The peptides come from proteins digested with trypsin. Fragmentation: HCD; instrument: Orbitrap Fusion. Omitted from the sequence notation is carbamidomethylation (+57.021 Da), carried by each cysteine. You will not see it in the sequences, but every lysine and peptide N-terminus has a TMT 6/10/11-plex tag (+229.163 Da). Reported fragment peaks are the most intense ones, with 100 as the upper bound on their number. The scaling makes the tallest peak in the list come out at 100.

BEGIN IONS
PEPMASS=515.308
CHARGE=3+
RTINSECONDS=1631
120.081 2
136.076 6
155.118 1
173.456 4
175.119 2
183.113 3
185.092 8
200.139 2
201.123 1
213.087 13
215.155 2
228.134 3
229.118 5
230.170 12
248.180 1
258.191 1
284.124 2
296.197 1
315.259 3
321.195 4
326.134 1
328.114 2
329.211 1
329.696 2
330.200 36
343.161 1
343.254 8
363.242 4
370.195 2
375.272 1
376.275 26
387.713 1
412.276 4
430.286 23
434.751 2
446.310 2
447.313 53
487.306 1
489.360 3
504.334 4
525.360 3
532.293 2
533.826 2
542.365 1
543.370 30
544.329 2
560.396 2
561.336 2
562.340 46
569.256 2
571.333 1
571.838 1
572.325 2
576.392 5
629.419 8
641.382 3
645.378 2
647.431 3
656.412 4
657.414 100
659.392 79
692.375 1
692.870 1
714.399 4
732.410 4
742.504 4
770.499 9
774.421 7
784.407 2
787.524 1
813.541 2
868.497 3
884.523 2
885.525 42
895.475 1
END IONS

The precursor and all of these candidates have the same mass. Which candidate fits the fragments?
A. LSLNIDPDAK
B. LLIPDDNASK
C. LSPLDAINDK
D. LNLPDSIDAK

A (LSLNIDPDAK). Matches among the b and y ions: 13 for A, 2 for B, 3 for C and 4 for D.

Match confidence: very strong
Peak assignments:
376.275,y1 +K
447.313,y2 +A
562.340,y3 +D
659.392,y4 +P
330.200,y4^2
774.421,y5 +D
387.713,y5^2
343.254,b1 +L
430.286,b2 +S
543.370,b3 +L
657.414,b4 +N
770.499,b5 +I
885.525,b6 +D
544.329,y3-H2O
641.382,y4-H2O
321.195,y4-H2O^2
412.276,b2-H2O
525.360,b3-H2O
868.497,b6-NH3
315.259,a1
629.419,a4
742.504,a5
183.113,internal SL-H2O
185.092,internal DP-CO
200.139,internal LN-CO
201.123,internal SL
213.087,internal DP
228.134,internal LN
229.118,internal ID
284.124,internal PDA
328.114,internal DPD
343.161,internal NID
230.170,tag ion
Likely interfering peptide: SQSLSYASLK, charge 3, m/z 514.64; its peaks: y2 489.360, b3 532.293, y3 576.392, b4 645.378, y4 647.431, b5 732.410, b6 895.475